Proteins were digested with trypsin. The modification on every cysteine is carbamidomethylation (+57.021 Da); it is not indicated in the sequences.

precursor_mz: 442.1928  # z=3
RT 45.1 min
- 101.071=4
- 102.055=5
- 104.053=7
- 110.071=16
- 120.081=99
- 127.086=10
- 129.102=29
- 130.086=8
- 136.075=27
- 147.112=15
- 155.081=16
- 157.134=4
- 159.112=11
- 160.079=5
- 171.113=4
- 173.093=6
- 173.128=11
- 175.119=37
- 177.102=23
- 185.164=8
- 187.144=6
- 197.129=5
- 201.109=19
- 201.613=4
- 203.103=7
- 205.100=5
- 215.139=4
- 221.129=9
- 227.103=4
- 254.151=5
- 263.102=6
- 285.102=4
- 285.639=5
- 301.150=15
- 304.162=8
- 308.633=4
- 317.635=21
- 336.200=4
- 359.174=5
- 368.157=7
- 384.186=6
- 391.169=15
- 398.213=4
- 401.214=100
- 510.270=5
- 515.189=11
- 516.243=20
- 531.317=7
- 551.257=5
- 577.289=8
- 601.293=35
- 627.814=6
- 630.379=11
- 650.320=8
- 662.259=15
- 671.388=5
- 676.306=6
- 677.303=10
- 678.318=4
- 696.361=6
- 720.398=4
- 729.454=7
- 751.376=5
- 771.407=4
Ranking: {"TEHM[Oxidation]FFDPER": "near certain"}
Modifications: oxidation on M4
Formula: C58H81N15O19S
Error: +0.9 ppm
Explained intensity: 47%
Bond coverage: 7 of 9
Fragment matches: 102.055 is Imm-E | 104.053 is Imm-M | 110.071 is Imm-H | 120.081 is Imm-F | 175.119 is y1 | 201.109 is y3(2+) | 201.613 is y3(2+) isotope | 203.103 is a2 | 227.103 is internal PE | 263.102 is internal FD | 285.102 is internal HM[Oxidation] | 304.162 is y2 | 368.157 is b3 | 384.186 is y3-NH3 | 401.214 is y3 | 515.189 is b4 | 516.243 is y4 | 662.259 is b5